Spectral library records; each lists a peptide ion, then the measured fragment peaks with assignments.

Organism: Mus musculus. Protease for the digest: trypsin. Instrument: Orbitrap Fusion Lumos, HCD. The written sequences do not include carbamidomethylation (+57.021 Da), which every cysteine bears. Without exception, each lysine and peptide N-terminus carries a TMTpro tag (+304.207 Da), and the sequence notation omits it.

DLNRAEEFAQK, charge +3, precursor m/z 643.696
120.081 [7] imm(F)
136.076 [16]
149.133 [8]
149.140 [7]
149.147 [20]
149.155 [11]
149.161 [8]
178.258 [15]
230.171 [24]
232.177 [8]
305.215 [13] tag ion
321.209 [6]
323.225 [8]
369.673 [7]
388.288 [6]
401.705 [5]
402.239 [6] b4(2+)
420.242 [24] b1
429.243 [6] b5-17(2+)
451.321 [32] y1
502.279 [5] b6(2+)
552.804 [7]
562.353 [6] y2-17
566.799 [11] b7(2+)
579.380 [10] y2
591.307 [11]
625.354 [18]
650.416 [15] y3
675.852 [7] b9(2+)
739.884 [9] b10(2+)
748.888 [13]
755.425 [31] y10(2+)
786.444 [6] b4-17
788.461 [11]
797.485 [11] y4
812.935 [7]
848.956 [5]
849.453 [6]
850.457 [18]
857.482 [7] b5-17
866.404 [12]
875.962 [5]
876.461 [13]
877.966 [14]
884.972 [81]
886.477 [100]
900.473 [7]
926.528 [6] y5
1115.568 [7] b7-17
1132.602 [5] b7
1349.702 [5]
1350.702 [14] b9
1352.707 [6]
1478.759 [7] b10
1591.780 [5]
1608.803 [23]
1612.813 [16]
1614.825 [21]
1616.827 [20]
1617.850 [10]
1618.842 [13]
1620.832 [16]
1637.801 [7]
1642.819 [6]
P(correct): 99%